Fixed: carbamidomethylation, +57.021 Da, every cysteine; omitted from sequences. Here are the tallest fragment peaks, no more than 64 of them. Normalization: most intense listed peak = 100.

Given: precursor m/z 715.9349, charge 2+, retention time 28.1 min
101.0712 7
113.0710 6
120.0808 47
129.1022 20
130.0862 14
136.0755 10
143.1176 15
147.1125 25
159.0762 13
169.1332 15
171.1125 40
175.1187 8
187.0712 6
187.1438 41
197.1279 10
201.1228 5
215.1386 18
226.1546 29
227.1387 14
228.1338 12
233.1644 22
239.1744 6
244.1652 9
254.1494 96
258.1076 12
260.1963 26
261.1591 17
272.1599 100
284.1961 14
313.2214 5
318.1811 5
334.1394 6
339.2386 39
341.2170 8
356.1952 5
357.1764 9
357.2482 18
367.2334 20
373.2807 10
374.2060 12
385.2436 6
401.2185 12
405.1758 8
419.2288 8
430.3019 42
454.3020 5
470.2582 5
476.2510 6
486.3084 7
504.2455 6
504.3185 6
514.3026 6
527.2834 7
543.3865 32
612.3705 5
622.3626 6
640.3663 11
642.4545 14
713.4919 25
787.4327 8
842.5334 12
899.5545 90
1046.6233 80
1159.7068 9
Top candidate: LGTLFGEAVLGLLK
ID confidence: very high, 99%
Alternatives: none found
PTMs: none
Elemental formula: C68H115N15O18
Theoretical neutral mass: 1429.8545 Da
Precursor error: +0.6 ppm
Measured neutral mass: 1429.855 Da
Peptide ends: one end was not made by the enzyme
Ion assignments: {"120.0808": "imm. F", "129.1022": "y1-H2O", "130.0862": "y1-NH3", "143.1176": "a2", "147.1125": "y1", "159.0762": "int. GT", "171.1125": "b2", "187.0712": "int. GE", "187.1438": "int. TL-CO", "197.1279": "int. TL-H2O", "215.1386": "int. TL", "233.1644": "int. LF-CO", "244.1652": "a3", "254.1494": "b3-H2O", "258.1076": "int. GEA", "260.1963": "y2", "261.1591": "int. LF", "272.1599": "b3", "284.1961": "int. AVL", "318.1811": "int. LFG", "334.1394": "int. FGE", "341.2170": "int. AVLG", "357.1764": "int. GEAV", "357.2482": "y7++", "367.2334": "b4-H2O", "373.2807": "y3", "385.2436": "b4", "405.1758": "int. FGEA", "419.2288": "int. GTLF", "430.3019": "y4", "514.3026": "b5-H2O", "543.3865": "y5", "622.3626": "y12-NH3++", "642.4545": "y6", "713.4919": "y7", "842.5334": "y8", "899.5545": "y9", "1046.6233": "y10", "1159.7068": "y11"}

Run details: Protease for the digest: trypsin. The instrument was Q Exactive HF, and the fragmentation method was HCD.